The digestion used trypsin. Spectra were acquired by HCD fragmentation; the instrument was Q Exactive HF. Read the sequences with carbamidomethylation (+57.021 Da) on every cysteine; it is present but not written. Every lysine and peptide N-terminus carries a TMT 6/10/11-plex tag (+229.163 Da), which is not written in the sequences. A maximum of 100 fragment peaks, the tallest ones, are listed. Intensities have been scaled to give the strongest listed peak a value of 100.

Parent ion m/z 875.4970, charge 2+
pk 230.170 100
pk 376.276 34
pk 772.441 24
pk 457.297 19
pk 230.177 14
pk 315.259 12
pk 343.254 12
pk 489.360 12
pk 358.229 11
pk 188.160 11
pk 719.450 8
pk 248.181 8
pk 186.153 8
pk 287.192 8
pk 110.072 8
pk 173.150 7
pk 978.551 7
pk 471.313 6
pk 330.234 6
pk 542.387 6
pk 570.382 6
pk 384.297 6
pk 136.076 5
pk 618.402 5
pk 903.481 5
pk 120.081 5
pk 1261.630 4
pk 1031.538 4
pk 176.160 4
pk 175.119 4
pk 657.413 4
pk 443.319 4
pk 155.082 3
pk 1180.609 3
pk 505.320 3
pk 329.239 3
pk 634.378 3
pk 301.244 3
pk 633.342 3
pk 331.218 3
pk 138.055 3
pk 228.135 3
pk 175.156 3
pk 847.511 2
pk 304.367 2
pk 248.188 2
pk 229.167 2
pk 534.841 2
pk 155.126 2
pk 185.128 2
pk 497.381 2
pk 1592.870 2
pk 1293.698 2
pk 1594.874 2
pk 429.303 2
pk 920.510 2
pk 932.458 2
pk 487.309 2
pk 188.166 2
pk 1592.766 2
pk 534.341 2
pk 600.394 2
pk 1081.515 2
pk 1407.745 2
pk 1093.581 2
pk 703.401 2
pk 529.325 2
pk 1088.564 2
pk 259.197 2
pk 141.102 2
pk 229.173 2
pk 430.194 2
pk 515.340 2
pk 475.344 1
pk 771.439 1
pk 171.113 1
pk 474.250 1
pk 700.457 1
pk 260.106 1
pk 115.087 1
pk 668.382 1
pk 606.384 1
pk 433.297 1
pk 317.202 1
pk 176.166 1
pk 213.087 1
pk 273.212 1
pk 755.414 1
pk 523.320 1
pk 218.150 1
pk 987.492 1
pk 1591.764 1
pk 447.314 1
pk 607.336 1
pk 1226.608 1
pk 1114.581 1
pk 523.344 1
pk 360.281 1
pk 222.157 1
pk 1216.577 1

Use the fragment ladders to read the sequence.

The precursor's neutral mass is 1748.979 Da, given m/z 875.4970 and charge 2+.

y-ion ladder, read starting at the C-terminus, from H2O plus a proton (19.018):
y1 376.276: +357.258 = K(+229.16)
y2 489.360: +113.084 = L/I
y3 618.402: +129.042 = E
y4 719.450: +101.048 = T
y5 847.511: +128.061 = Q
y6 978.551: +131.040 = M
y7 1093.581: +115.030 = D
y8 1180.609: +87.028 = S
y9 1293.698: +113.089 = L/I
y10 1407.745: +114.047 = N
MH+ - last y ion: 342.24 = L/I with the terminal +229.16

From the N-terminus, the b series, with one proton (1.007) as its origin:
b1 343.254: +342.247 = L/I with the terminal +229.16
b2 457.297: +114.043 = N
b3 570.382: +113.085 = L/I
b4 657.413: +87.031 = S
b5 772.441: +115.028 = D
b6 903.481: +131.040 = M
b7 1031.538: +128.057 = Q
b9 1261.630: +230.092 = perhaps E + T, or M + V (order unknown)
From the last b ion to the whole peptide (MH+, less water): 470.35 = perhaps K(+229.16) + L/I (order unknown)

Calculated mass 1748.975 Da; matched peptide INLSDMQTEIK. The ladders do not distinguish L from I.

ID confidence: almost certain, 99%
Marked peaks: 230.170 intact tag, 376.276 y1, 772.441 b5, 457.297 b2, 315.259 a1, 343.254 b1, 489.360 y2, 719.450 y4, 978.551 y6, 542.387 a3, 570.382 b3, 618.402 y3, 903.481 b6, 1261.630 b9, 1031.538 b7, 657.413 b4, 1180.609 y8, 847.511 y5, 1293.698 y9, 429.303 a2, 600.394 y3-H2O, 1407.745 y10, 1093.581 y7, 430.194 NLSD internal, 755.414 b5-NH3, 1114.581 b8-H2O